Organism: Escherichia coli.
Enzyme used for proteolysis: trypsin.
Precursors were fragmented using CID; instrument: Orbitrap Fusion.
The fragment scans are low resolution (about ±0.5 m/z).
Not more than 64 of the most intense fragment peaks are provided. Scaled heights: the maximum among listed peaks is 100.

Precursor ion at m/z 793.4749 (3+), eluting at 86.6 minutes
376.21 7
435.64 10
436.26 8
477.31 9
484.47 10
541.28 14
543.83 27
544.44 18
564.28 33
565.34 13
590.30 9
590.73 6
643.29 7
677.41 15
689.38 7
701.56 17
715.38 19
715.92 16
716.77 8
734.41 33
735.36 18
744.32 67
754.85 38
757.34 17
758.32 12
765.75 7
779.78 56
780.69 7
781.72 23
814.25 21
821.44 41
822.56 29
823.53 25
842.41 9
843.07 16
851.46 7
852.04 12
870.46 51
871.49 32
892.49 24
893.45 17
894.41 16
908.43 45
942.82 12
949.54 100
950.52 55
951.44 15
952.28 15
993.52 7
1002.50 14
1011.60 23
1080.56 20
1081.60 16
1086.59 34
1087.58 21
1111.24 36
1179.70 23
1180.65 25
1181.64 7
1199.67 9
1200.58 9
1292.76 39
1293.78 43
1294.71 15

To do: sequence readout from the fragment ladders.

The precursor at m/z 793.4749, charge 3+, has a neutral mass of 2377.403 Da.

Stepping through the y ions from the C-terminus, beginning from water plus a proton (19.018):
y1 376.21: +357.19 = K(+229.16)
y2 477.31: +101.10 = T
y3 564.28: +86.97 = S
y4 677.41: +113.13 = L/I
y5 734.41: +57.00 = G
y6 821.44: +87.03 = S
y7 892.49: +71.05 = A
y8 949.54: +57.05 = G
y9 1086.59: +137.05 = H
y10 1199.67: +113.08 = L/I
Delta mass, final y ion to intact peptide (MH+): 1178.74 = an unread stretch

Reading from the N-terminal end, the b series starts at a proton (1.007):
b ion 643.29: +642.28 = an unread stretch
b ion 757.34: +114.05 = N
b ion 870.46: +113.12 = L/I
b ion 1080.56: +210.10 = a gap (could be L/I + P, in either order)
b ion 1179.70: +99.14 = V
b ion 1292.76: +113.06 = L/I

So far the sequence reads [gap 642.28]NL[gap 210.10]VLHGASGLSTK(+229.16), with masses in place of the unread parts. Mass does not tell L from I, so L stands for either.

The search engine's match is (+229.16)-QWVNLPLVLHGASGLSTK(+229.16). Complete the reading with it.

642.28 Da is (+229.16)-QWV, whose residues add up to 642.369.
210.10 Da is PL, whose residues add up to 210.137.
The whole peptide comes to 2377.389 Da, against 2377.403 measured.

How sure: 0.99
Marked peaks: 376.21 = y1+ | 477.31 = y2+ | 564.28 = y3+ | 677.41 = y4+ | 734.41 = y5+ | 821.44 = y6+ | 892.49 = y7+ | 949.54 = y8+ | 1086.59 = y9+ | 543.83 = y9++ | 1199.67 = y10+ | 754.85 = y13++ | 643.29 = b3+ | 757.34 = b4+ | 870.46 = b5+ | 1080.56 = b7+ | 1179.70 = b8+ | 1292.76 = b9+ | 715.38 = b10++ | 744.32 = b11++ | 779.78 = b12++ | 851.46 = b14++ | 908.43 = b15++ | 842.41 = b14-H2O++ or a5+ | 565.34 = y3+ isotope | 735.36 = y5+ isotope | 871.49 = b5+ isotope | 893.45 = y7+ isotope | 950.52 = y8+ isotope | 1081.60 = b7+ isotope | 1087.58 = y9+ isotope | 1200.58 = y10+ isotope